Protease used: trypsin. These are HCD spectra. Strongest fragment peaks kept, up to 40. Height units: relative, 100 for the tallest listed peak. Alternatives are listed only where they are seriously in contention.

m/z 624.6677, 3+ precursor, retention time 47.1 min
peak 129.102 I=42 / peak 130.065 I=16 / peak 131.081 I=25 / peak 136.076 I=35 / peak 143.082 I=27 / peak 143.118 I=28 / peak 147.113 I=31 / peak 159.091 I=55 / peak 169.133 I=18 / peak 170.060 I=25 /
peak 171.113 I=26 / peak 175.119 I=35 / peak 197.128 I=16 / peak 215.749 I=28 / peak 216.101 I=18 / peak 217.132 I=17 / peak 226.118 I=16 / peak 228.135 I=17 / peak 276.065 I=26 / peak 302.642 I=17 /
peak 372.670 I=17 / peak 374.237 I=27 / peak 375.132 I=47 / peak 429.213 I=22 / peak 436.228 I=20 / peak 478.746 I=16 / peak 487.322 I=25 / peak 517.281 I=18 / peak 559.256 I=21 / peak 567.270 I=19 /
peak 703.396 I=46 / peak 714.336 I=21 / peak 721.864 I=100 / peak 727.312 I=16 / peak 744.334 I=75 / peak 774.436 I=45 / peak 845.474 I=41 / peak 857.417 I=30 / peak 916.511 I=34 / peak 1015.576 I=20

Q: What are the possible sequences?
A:
#1 C(cam)DVIAQGIVAAASELNIK (confident, 99%)

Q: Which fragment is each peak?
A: 129.102: y1-H2O; 143.082: int AA; 143.118: int GI-CO; 147.113: y1; 171.113: int GI; 228.135: int LN; 276.065: b2; 374.237: y3; 375.132: b3; 487.322: y4; 559.256: b5; 703.396: y6; 727.312: b7-NH3; 744.334: b7; 774.436: y7; 845.474: y8; 857.417: b8; 916.511: y9; 1015.576: y10

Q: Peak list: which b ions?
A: b2, b3, b5, b7 and b8.

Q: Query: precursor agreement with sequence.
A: The error is -0.5 ppm relative to the theoretical m/z of 624.6680.

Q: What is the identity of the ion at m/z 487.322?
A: m/z 487.322 is identified as y4, representing the last 4 residues (LNIK), charge 1+.